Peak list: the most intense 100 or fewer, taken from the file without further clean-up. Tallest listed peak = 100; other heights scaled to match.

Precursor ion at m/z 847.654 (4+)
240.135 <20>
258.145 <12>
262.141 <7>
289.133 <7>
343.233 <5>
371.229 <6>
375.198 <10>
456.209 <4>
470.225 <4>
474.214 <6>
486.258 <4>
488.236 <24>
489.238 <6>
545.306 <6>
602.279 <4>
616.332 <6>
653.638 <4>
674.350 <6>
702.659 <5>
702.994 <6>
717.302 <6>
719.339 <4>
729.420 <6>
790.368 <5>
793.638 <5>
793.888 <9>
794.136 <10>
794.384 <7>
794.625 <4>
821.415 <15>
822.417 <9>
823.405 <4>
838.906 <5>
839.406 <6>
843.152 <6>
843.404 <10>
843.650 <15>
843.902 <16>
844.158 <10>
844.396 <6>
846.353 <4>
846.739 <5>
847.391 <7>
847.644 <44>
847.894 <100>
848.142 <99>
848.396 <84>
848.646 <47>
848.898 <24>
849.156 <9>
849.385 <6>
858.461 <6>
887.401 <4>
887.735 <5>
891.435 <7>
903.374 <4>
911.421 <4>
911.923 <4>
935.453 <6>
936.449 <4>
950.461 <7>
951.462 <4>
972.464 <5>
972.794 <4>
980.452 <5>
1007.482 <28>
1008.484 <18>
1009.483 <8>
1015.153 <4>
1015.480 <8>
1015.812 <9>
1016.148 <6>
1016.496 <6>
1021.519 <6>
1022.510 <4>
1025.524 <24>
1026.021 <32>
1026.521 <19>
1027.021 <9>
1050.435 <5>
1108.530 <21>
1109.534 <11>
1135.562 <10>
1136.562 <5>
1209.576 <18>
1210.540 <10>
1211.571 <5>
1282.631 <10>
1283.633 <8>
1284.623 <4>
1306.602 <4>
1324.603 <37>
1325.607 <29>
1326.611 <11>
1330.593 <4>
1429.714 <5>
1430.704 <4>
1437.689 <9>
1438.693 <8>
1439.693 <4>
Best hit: TDKEQDEGFC(cam)KPSIVSHFFNYEIKPEDK
Probability: 0.99
PTMs: carbamidomethylation on C10
Elemental formula: C151H223N37O50S
Calculated monoisotopic mass: 3386.5765 Da
Cleavages seen: 18 of 27
Interpreted peaks: {"262.141": "y2", "456.209": "b4-H2O", "470.225": "y4-H2O", "474.214": "b4", "488.236": "y4", "489.238": "y4 M+1", "602.279": "b5", "616.332": "y5", "653.638": "b17+++", "702.659": "b18+++", "702.994": "b18+++ M+1", "717.302": "b6", "729.420": "y6", "793.638": "y26++++", "793.888": "y26++++ M+1", "794.136": "y26++++ M+2", "794.384": "y26++++ M+3", "843.152": "prec-H2O++++", "843.404": "prec-NH3++++", "843.650": "prec-NH3++++ M+1", "843.902": "prec-NH3++++ M+2", "844.158": "prec-NH3++++ M+3", "858.461": "y7", "903.374": "b8", "911.421": "b16++", "911.923": "b16++ M+1", "1015.153": "y25+++", "1015.480": "y25+++ M+1", "1015.812": "y25+++ M+2", "1016.148": "y25+++ M+3", "1016.496": "y17-H2O++", "1021.519": "y8", "1025.524": "y17++", "1026.021": "y17++ M+1", "1026.521": "y17++ M+2", "1027.021": "y17++ M+3", "1050.435": "b9", "1135.562": "y9", "1136.562": "y9 M+1", "1282.631": "y10", "1283.633": "y10 M+1", "1429.714": "y11"}
Another precursor seems to contribute: ASVIDTTGEFEAVAER (2+), giving b3 258.145, b4 371.229, y3 375.198, b5 486.258, y5 545.306, y6 674.350, y7 821.415, y8 950.461, y9 1007.482, y10 1108.530, y11 1209.576, y12 1324.603, y13 1437.689

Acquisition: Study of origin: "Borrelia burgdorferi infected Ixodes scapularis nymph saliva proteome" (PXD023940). Sample conditions: organism: Ixodes scapularis; material: saliva. Digest: trypsin. Tandem mass spectra were obtained on Q Exactive.